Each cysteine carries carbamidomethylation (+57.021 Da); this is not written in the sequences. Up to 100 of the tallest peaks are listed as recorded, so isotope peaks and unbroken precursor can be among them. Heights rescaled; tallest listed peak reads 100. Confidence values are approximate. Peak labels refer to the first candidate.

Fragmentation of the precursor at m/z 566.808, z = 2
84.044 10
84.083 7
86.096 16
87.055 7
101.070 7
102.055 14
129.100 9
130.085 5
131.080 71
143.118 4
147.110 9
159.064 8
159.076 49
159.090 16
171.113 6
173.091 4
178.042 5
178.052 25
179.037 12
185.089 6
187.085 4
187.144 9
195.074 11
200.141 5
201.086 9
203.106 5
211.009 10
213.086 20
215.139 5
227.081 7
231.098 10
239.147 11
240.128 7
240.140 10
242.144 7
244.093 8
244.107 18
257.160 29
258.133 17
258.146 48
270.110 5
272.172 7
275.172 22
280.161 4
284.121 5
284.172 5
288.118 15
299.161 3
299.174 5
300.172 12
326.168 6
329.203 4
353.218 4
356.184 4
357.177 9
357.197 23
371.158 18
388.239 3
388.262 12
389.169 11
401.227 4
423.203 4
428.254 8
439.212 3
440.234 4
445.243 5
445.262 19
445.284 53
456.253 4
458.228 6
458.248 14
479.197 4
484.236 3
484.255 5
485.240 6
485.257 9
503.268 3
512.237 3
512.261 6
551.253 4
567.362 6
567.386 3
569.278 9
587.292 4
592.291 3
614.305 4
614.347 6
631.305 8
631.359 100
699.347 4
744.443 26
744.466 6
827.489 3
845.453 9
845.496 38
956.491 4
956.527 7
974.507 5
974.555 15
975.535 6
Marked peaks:
| m/z | ion |
|---|---|
| 147.110 | y1 |
| 275.172 | y2 |
| 388.262 | y3 |
| 445.284 | y4 |
| 631.359 | y5 |
| 744.443 | y6 |
| 845.496 | y7 |
| 974.507 | y8 |
| 159.076 | b2 |
| 288.118 | b3 |
| 389.169 | b4 |
| 129.100 | y1-H2O |
| 130.085 | y1-NH3 |
| 257.160 | y2-H2O |
| 258.146 | y2-NH3 |
| 428.254 | y4-NH3 |
| 614.347 | y5-NH3 |
| 827.489 | y7-H2O |
| 956.527 | y8-H2O |
| 270.110 | b3-H2O |
| 371.158 | b4-H2O |
| 484.236 | b5-H2O |
| 131.080 | a2 |
| 143.118 | int GI-CO |
| 171.113 | int GI |
| 173.091 | int AE-CO |
| 187.144 | int TL-CO |
| 201.086 | int AE |
| 203.106 | int ET-CO |
| 213.086 | int ET-H2O |
| 215.139 | int TL |
| 231.098 | int ET |
| 244.107 | int WG |
| 272.172 | int LW-CO |
| 299.174 | int GIQ |
| 300.172 | int LW |
| 357.197 | int LWG |
| 458.248 | int TLWG |
| 485.257 | int WGIQ |
| 84.044 | immonium E-H2O |
| 84.083 | immonium K-NH3 |
| 86.096 | immonium L/I |
| 101.070 | immonium Q |
| 102.055 | immonium E |
| 159.090 | immonium W |
Best match: SAETLWGIQK
Confidence in the match: 0.99
Mods: none
Chemical formula: C51H81N13O16
Share of listed intensity explained: 68%
Bond coverage: 8 of 9
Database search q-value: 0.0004

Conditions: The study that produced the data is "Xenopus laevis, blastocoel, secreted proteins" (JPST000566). Organism(s): Xenopus laevis. Peptides were produced with trypsin as the protease.